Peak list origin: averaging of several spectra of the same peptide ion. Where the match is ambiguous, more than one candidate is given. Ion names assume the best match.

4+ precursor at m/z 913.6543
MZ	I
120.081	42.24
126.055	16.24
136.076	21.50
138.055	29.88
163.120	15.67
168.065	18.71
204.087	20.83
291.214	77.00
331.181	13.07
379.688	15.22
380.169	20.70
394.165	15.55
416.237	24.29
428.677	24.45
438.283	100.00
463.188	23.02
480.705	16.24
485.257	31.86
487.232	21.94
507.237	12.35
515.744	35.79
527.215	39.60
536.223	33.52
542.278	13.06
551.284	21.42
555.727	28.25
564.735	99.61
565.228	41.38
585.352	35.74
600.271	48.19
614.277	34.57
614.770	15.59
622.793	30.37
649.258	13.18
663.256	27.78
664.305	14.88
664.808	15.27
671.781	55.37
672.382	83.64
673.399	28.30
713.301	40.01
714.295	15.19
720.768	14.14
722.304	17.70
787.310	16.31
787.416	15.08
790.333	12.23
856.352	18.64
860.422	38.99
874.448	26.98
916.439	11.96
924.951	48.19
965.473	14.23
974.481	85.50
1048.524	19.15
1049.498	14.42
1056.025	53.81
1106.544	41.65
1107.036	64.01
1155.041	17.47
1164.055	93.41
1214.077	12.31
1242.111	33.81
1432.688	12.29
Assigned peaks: 291.21 y(1); 438.28 y(2); 585.35 y(3); 672.38 y(4); 787.42 y(5); 874.45 y(6); 1048.52 y(8); 1432.69 y(12); 860.42 y(14)++; 924.95 y(15)++; 974.48 y(16)++; 1056.03 y(17)++; 1106.54 y(18)++; 1164.06 y(19)++; 1242.11 y(21)++; 416.24 b(2); 787.31 b(5); 394.17 b(5)++; 663.26 b(10)++; 720.77 b(11)++; 515.74 y(8)-H2O++; 916.44 y(15)-NH3++; 965.47 y(16)-H2O++; 1155.04 y(19)-H2O++; 485.26 b(3)-H3PO4; 565.23 b(3)-H2O; 542.28 b(4)-H3PO4; 856.35 b(6)-H3PO4; 428.68 b(6)-H3PO4++; 536.22 b(8)-H3PO4++; 564.74 b(9)-H3PO4++; 614.28 b(10)-H3PO4++; 671.78 b(11)-H3PO4++; 722.30 b(12)-H3PO4++; 120.08 imm F; 136.08 imm Y; 614.77 b(10)-H3PO4++ iso1; 1107.04 y(18)++ iso1
Likeliest peptide: (itraq4)-RDS(ph)GFS(ph)SQGVDTYVEMRPVSTSSSDSFFK(itraq4), 0.90; else (itraq4)-RDS(ph)GFSS(ph)QGVDTYVEMRPVSTSSSDSFFK(itraq4), 0.05
PTMs: an iTRAQ 4-plex tag on the N-terminus, phosphorylation on S3, phosphorylation on S6 and an iTRAQ 4-plex tag on K29
Molecular formula: C145[13C]6H233N39[15N]2O58P2S
Protein match: Macrophage colony-stimulating factor 1 receptor (Csf1r, P09581)
Taxon: Mus musculus

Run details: Derived from Mus musculus. Ion dissociation was performed by HCD.